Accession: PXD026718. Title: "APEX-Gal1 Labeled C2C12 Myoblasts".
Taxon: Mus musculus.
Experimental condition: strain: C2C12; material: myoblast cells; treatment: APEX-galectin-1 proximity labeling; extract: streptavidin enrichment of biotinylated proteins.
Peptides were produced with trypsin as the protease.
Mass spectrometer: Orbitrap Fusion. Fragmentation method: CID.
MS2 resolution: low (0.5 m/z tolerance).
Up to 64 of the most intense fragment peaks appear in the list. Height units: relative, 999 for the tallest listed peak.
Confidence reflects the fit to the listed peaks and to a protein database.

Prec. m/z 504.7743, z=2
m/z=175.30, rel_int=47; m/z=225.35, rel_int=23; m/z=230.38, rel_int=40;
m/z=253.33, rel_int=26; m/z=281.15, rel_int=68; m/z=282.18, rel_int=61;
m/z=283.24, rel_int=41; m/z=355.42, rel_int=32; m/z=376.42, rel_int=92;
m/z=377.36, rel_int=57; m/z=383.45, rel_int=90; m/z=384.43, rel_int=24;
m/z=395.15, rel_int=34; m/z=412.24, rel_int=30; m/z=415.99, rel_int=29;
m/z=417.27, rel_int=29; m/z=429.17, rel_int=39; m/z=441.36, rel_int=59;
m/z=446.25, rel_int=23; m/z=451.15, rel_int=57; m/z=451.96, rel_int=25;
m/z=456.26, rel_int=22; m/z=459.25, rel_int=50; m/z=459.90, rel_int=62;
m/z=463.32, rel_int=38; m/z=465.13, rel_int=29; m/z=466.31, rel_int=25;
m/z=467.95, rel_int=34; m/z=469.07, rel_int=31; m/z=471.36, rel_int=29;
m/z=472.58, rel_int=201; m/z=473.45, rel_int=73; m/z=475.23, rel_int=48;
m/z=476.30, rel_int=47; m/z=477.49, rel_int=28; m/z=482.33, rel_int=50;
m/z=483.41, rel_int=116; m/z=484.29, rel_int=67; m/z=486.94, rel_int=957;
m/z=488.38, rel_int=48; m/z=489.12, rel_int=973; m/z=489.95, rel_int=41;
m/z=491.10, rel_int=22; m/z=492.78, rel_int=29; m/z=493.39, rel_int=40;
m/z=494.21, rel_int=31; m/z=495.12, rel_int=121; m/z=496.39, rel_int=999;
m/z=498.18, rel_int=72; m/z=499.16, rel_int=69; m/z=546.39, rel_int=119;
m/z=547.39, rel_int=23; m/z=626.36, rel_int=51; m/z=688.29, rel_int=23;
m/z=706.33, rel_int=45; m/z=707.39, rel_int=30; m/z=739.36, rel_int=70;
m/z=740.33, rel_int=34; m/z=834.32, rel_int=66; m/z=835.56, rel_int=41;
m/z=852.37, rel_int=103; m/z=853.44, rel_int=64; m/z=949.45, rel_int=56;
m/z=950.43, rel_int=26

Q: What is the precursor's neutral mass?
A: By the relation M = (m/z − 1.00728) × 2, M is 1007.534 Da.

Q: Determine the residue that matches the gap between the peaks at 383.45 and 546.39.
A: The gap equals 162.94 and corresponds to tyrosine (Y), which has a residue mass of 163.06.

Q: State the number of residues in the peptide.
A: A total of 7 residues.

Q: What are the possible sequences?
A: RLLYC(cam)QR
Assignment confidence: 0.99

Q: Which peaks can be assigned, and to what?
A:
  175.30 y1
  463.32 y3
  626.36 y4
  739.36 y5
  852.37 y6
  383.45 b3
  546.39 b4
  706.33 b5
  446.25 y3-NH3
  253.33 b2-NH3
  688.29 b5-H2O
  355.42 a3
  384.43 b3 isotope
  547.39 b4 isotope
  740.33 y5 isotope
  853.44 y6 isotope

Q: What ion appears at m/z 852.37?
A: m/z 852.37 is identified as y6, representing the last 6 residues (LLYCQR), charge 1+.

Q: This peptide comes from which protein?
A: Matrix metalloproteinase-14 (Mmp14, P53690), residues 570 to 576.

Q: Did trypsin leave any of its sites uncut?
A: Yes, 1: after R1.